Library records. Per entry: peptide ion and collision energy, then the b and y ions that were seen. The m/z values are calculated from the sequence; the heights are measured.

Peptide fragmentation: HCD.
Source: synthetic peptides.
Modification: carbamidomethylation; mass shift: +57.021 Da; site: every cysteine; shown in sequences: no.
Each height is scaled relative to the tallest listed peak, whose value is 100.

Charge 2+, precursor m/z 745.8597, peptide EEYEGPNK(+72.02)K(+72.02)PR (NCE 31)
175.1190:100 = y1;259.0925:15 = b2
272.1717:20 = y2;393.7271:1 = y5²⁺
422.1558:2 = b3;470.7642:4 = y7²⁺
472.2878:11 = y3;551.1984:1 = b4
672.4039:5 = y4;786.4468:2 = y5
883.4996:20 = y6;940.5211:22 = y7
1069.5636:5 = y8;1232.6270:3 = y9

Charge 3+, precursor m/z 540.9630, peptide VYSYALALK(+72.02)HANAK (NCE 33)
147.1128:17 = y1;218.1499:14 = y2
263.1390:36 = b2;270.6481:1 = y5²⁺
332.1928:18 = y3;350.1711:7 = b3
370.7061:5 = y6²⁺;403.2299:30 = y4
427.2481:9 = y7²⁺;462.7667:18 = y8²⁺
519.3087:20 = y9²⁺;540.2889:77 = y5
541.3000:17 = b9²⁺;554.8273:29 = y10²⁺
636.3589:13 = y11²⁺;679.8750:30 = y12²⁺
740.4050:57 = y6;761.4066:7 = y13²⁺
853.4890:57 = y7;924.5261:100 = y8
1037.6102:42 = y9;1108.6473:37 = y10
1271.7107:3 = y11;1358.7427:2 = y12

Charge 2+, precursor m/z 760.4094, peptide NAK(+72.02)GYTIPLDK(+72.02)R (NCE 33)
175.1190:14 = y1;186.0873:6 = b2
375.2350:57 = y2;386.2034:43 = b3
443.2249:7 = b4;490.2620:4 = y3
603.3461:2 = y4;606.2882:2 = b5
700.3988:100 = y5;707.3359:2 = b6
813.4828:22 = y6;820.4199:1 = b7
914.5306:43 = y7;1077.5939:22 = y8
1134.6154:93 = y9;1145.5837:1 = b10
1334.7314:11 = y10

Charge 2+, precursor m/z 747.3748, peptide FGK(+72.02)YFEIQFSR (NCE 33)
175.1190:12 = y1;205.0972:6 = b2
262.1510:7 = y2;358.1761:1 = b5²⁺
390.2060:1 = y6²⁺;405.2133:74 = b3
409.2194:11 = y3;537.2780:21 = y4
568.2766:3 = b4;650.3621:29 = y5
660.3190:2 = b10²⁺;779.4046:41 = y6
844.3876:1 = b6;926.4730:90 = y7
1089.5364:100 = y8;1289.6525:6 = y9
1346.6740:13 = y10

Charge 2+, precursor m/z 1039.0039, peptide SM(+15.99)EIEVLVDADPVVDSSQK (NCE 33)
147.1128:24 = y1;235.0747:62 = b2
362.2034:17 = y3;364.1173:94 = b3
449.2354:32 = y4;477.2014:36 = b4
564.2624:45 = y5;606.2440:23 = b5
663.3308:38 = y6;859.4520:100 = y8
974.4789:19 = y9;1045.5160:13 = y10
1160.5430:27 = y11;1259.6113:17 = y12
1372.6954:22 = y13